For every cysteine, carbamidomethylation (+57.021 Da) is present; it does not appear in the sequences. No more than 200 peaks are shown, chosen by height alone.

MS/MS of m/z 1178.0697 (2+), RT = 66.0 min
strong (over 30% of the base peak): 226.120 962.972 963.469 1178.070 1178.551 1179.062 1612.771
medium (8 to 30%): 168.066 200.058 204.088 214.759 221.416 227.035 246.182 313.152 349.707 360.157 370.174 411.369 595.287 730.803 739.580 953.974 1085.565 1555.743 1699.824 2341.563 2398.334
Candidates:
- (-17.03)-QTFAPQSGPQSSSDILEHTDVK (90%)
PTMs: cyclisation to pyroglutamate on the N-terminus
Formula: C101H155N27O38
Intensity explained: 64%
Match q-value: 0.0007
Protein's organism: Mus musculus
Observed mass: 2354.125 Da
Order not shown by the fragments: Q1-F3, P5-Q6, P9-D20, V21-K22
Assigned peaks: 246.18: y_2; 1555.74: y_14; 1612.77: y_15; 1699.82: y_16; 962.97: y_18++; 360.16: b_3; 953.97: y_18-H2O++; 1178.07: prec++; 226.12: internal PQ; 313.15: internal PQS; 370.17: internal PQSG; 595.29: internal PQSGPQ; 963.47: y_18++ M+1

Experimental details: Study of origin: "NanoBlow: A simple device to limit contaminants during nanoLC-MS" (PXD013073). The biological source of the sample is Mus musculus. Whole mouse brain lysed in SDC, reduced/alkylated, trypsin digested, HLB-SPE cleanup; Easy-nLC 1000 with 7 cm C18-AQ column, 12 or 120 min gradients, Q Exactive positive mode, top-15 DDA HCD. The proteins were cleaved with trypsin. Which instrument and fragmentation? Q Exactive and HCD.